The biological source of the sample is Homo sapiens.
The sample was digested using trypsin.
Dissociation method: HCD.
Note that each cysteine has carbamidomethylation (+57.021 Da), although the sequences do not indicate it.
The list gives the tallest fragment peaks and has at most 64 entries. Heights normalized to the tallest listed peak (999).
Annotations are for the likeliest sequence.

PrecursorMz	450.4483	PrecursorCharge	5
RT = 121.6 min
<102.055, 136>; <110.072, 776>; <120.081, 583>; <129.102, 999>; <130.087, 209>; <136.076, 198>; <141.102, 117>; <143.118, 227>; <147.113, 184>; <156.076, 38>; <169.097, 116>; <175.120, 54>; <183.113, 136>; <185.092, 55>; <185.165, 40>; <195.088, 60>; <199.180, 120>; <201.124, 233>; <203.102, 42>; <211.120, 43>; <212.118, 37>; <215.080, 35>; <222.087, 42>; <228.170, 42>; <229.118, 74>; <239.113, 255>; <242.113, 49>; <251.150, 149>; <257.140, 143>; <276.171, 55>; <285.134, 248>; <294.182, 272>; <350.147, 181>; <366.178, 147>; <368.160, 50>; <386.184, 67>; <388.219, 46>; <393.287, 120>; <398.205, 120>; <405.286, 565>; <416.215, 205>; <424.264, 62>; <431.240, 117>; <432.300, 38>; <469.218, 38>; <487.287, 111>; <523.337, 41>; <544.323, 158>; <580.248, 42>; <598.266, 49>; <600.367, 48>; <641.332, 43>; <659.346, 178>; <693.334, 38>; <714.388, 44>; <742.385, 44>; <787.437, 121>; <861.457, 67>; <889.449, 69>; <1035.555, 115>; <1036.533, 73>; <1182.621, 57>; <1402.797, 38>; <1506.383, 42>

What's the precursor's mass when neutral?
The value is 2247.205 Da, the product of (m/z − 1.00728) and 5.

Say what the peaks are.
- y(1)+, 147.113
- y(2)+, 294.182
- y(3)+, 431.240
- y(4)+, 544.323
- y(5)+, 659.346
- y(6)+, 787.437
- y(8)+, 1035.555
- y(9)+, 1182.621
- b(2)+, 228.170
- b(5)+, 487.287
- b(6)+, 600.367
- y(1)-H2O+, 129.102
- y(1)-NH3+, 130.087
- y(2)-H2O+, 276.171
- y(5)-H2O+, 641.332
- int. DLH, 366.178
- int. THF, 386.184
- int. KTTG, 388.219
- E immonium, 102.055
- H immonium, 110.072
- F immonium, 120.081

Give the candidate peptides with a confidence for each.
VKTTGIVETHFTFKDLHFK [99%]

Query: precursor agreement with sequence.
Theory gives m/z 450.4483; the error is then 0.0 ppm.